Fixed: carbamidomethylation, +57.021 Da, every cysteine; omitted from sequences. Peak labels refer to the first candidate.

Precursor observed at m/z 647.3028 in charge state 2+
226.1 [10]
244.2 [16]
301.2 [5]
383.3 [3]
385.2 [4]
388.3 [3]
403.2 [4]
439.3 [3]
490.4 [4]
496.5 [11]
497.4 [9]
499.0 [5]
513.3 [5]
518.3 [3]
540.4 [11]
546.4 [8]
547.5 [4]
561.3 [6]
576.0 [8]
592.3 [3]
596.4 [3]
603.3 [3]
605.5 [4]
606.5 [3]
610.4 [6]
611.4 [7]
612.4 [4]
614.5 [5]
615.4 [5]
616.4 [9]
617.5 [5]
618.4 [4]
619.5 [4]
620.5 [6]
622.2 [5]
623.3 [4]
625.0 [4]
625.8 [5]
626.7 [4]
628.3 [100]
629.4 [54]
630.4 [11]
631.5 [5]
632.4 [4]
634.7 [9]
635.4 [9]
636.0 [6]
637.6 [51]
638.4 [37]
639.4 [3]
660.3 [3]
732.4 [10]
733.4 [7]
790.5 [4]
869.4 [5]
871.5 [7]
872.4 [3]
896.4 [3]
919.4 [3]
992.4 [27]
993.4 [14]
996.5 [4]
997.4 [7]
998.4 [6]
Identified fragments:
  518.3 y4
Putative IDs: {"KMEGNSEEIEK": "40%", "AAASPYPDVCNK selected as M+1": "25%"}
More than one sequence is compatible with the scan.

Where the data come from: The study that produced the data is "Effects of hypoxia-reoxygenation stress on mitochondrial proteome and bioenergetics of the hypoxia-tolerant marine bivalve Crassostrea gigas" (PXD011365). Derived from Magallana gigas. Sample conditions: material: gill mitochondria; extract: phosphoprotein-enriched mitochondrial proteins. The proteins were cleaved with trypsin. Low-resolution MS/MS; allow 0.5 m/z on fragment masses.